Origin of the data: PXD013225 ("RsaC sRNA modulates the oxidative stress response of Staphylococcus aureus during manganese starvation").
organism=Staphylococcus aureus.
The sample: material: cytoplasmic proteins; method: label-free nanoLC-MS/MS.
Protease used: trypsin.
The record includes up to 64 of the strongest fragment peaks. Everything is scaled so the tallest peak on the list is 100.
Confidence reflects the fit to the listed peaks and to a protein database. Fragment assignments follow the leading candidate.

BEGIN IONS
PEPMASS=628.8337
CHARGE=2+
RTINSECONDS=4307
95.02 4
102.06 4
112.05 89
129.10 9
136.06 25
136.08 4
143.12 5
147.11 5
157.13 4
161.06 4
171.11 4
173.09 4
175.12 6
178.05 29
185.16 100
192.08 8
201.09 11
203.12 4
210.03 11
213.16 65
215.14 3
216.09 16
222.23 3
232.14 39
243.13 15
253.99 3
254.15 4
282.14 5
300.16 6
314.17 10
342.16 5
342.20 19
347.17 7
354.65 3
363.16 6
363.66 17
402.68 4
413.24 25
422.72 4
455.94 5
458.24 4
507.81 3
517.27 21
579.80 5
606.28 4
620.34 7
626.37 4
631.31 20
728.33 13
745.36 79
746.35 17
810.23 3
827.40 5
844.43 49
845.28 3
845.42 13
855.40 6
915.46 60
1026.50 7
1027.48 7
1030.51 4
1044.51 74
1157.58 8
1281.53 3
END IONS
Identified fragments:
175.12  y1
232.14  y2
347.17  y3
517.27  y5
631.31  y6
745.36  y7
844.43  y8
422.72  y8²⁺
915.46  y9
458.24  y9²⁺
1044.51  y10
1157.58  y11
213.16  b2
342.20  b3
413.24  b4
728.33  y7-NH3
827.40  y8-NH3
1026.50  y10-H2O
1027.48  y10-NH3
185.16  a2
143.12  AV-CO internal
171.11  AV internal
173.09  EA-CO internal
201.09  EA internal
215.14  LE-CO internal
243.13  LE internal
282.14  EAV-H2O internal
300.16  EAV internal
314.17  LEA internal
102.06  immonium E
Likeliest peptide: VLEAVNNGLDGR
Chance of being right: 0.99
Modifications: none; Mass error: +0.6 ppm